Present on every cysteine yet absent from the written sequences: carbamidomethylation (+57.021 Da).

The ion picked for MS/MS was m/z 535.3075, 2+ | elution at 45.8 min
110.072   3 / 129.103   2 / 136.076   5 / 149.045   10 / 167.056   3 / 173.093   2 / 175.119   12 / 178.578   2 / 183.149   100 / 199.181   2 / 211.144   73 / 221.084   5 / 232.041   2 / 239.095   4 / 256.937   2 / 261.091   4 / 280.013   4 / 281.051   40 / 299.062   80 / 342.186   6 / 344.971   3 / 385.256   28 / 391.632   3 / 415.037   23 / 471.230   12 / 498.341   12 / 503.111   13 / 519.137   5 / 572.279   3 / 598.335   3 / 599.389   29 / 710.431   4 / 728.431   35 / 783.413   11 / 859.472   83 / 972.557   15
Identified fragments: y1 175.119, y3 385.256, y4 498.341, y5 599.389, y6 728.431, y7 859.472, y8 972.557, b2 211.144, b3 342.186, b4 471.230, b5 572.279, a2 183.149, int(MQ(deam)) 261.091
Best match: PLMQ(deam)TLPLR
Conf.: 99%
Mass error: +0.3 ppm; Cleavages seen: 7 of 8; Protein match: Echinoderm microtubule-associated protein-like 1 (EML1, O00423); Location: 86-94; Protein's organism: Homo sapiens; Precursor neutral mass: 1068.600 Da

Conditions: Material from Homo sapiens was analysed. Digestion was done with trypsin. MS/MS fragmentation: HCD.